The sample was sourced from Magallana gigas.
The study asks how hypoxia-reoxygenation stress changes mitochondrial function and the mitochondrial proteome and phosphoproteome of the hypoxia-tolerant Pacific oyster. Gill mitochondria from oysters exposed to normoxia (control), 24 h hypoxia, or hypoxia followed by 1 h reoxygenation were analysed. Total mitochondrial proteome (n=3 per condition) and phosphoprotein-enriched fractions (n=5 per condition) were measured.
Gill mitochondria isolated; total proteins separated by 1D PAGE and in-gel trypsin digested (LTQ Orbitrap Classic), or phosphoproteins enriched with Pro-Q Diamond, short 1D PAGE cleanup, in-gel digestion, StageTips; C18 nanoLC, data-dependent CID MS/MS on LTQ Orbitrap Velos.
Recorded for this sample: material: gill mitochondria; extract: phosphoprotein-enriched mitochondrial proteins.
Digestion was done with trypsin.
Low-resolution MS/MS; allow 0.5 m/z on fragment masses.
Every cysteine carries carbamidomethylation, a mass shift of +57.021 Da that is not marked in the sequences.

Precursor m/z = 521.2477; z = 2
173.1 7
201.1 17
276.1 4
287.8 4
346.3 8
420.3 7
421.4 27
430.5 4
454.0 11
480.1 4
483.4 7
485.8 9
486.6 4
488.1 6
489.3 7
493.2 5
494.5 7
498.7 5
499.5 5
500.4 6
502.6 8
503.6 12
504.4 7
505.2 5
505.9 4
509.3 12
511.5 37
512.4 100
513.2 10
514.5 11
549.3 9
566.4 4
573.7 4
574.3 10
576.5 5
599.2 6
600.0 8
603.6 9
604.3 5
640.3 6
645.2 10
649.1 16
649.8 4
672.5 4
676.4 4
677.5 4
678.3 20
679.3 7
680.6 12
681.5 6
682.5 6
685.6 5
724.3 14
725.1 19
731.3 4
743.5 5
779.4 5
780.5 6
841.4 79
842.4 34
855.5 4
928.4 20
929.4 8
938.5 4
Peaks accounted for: 420.3 y_3 +WSK, 549.3 y_4 +E, 678.3 y_5 +E, 841.4 y_6 +Y, 421.4 y_6(2+), 928.4 y_7 +S, 201.1 b_2 +LS, 493.2 b_4 +YE, 346.3 b_3-18, 604.3 b_5-18, 173.1 a_2, 512.4 precursor-18(2+), 679.3 y_5 13C, 842.4 y_6 13C, 929.4 y_7 13C
Best hit: LSYEEWSK
Certainty: confident
Formula: C48H68N10O16
Share of listed intensity explained: 49%